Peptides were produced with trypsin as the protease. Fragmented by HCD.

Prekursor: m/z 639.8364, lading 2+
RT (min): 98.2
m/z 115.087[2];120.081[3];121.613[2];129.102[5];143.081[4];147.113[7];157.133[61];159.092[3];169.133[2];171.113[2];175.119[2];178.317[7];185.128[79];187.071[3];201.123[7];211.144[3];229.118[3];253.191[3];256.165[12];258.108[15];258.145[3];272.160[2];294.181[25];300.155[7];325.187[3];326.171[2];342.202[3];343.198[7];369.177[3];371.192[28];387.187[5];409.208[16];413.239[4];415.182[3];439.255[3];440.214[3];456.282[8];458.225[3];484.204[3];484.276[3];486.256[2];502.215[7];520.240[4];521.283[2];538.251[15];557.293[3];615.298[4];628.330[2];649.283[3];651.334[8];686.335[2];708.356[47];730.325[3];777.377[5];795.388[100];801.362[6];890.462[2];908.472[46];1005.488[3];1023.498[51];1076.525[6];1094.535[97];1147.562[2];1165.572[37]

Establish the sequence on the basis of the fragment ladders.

Charge 2+ and m/z 639.8364 put the neutral mass of the precursor at 1277.658 Da.

The y series goes from the C-terminus, and its starting value is water plus a proton (19.018):
y1 147.113: +128.095 = K
y2 294.181: +147.068 = F
y3 409.208: +115.027 = D
y4 538.251: +129.043 = E
y5 651.334: +113.083 = L/I
y6 708.356: +57.022 = G
y7 795.388: +87.032 = S
y8 908.472: +113.084 = L/I
y9 1023.498: +115.026 = D
y10 1094.535: +71.037 = A
y11 1165.572: +71.037 = A
Last y -> MH+ (whole peptide): 113.09 = L/I

We read the b series from the N-terminus, starting from a proton (1.007):
b2 185.128: +184.121 = perhaps A + L/I (order unknown)
b3 256.165: +71.037 = A
b4 371.192: +115.027 = D
b5 484.276: +113.084 = L/I
b7 628.330: +144.054 = perhaps G + S (order unknown)

The matching peptide is LAADLSGLEDFK; 1277.650 Da is its calculated mass. These steps cannot tell L from I.

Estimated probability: 0.90
Peaks accounted for: 115.09 int AA-CO, 120.08 F immonium, 129.10 y1-H2O, 143.08 int AA, 147.11 y1, 157.13 a2, 171.11 int GL, 185.13 b2, 187.07 int AD, 201.12 int LS, 229.12 int DL, 256.17 b3, 258.11 int AAD, 258.15 int LSG, 294.18 y2, 300.16 int ADL, 343.20 a4, 371.19 b4, 387.19 int ADLS, 409.21 y3, 415.18 int GLED, 456.28 a5, 484.28 b5, 520.24 y4-H2O, 538.25 y4, 628.33 b7, 651.33 y5, 708.36 y6, 777.38 y7-H2O, 795.39 y7, 890.46 y8-H2O, 908.47 y8, 1005.49 y9-H2O, 1023.50 y9, 1076.53 y10-H2O, 1094.54 y10, 1147.56 y11-H2O, 1165.57 y11